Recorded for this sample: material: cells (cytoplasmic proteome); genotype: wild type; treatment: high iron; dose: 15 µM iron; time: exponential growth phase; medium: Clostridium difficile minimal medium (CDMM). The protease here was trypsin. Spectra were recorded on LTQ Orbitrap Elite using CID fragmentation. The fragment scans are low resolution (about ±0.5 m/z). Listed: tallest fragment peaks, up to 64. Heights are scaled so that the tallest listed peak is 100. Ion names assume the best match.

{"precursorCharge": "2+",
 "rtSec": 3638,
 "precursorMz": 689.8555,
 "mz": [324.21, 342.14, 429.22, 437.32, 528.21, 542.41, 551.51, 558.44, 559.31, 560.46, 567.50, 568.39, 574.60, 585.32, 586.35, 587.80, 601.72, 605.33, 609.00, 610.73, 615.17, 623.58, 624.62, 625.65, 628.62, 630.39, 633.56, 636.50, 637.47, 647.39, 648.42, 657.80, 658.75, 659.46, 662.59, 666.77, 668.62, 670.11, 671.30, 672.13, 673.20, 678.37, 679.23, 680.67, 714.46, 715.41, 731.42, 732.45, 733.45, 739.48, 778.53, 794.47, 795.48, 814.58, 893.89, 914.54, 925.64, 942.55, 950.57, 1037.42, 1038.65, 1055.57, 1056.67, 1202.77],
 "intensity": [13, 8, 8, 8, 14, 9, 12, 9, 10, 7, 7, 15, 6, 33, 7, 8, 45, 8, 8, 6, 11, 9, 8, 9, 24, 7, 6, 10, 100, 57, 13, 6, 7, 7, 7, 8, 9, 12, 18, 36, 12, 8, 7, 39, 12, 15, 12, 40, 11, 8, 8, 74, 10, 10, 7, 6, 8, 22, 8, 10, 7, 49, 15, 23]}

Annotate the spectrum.
y(4) 437.32
y(6) 647.39
y(7) 794.47
y(9) 950.57
b(3) 342.14
b(4) 429.22
b(6) 585.32
b(7) 732.45
b(9) 942.55
b(10) 1055.57
b(11) 1202.77
b(6)-NH3 568.39
b(7)-H2O 714.46
b(7)-NH3 715.41
b(9)-NH3 925.64
a(9) 914.54
y(3) or b(3)-H2O 324.21
prec-H2O++ 680.67
b(6) isotope 586.35
y(6) isotope 648.42
b(7) isotope 733.45
y(7) isotope 795.48
b(10) isotope 1056.67

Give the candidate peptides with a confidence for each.
VNQSGVM(ox)PIIFAS, confident

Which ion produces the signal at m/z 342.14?
Ion b(3) is the peak at m/z 342.14: the first 3 residues (VNQ), charge 1+.

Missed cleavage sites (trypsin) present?
None.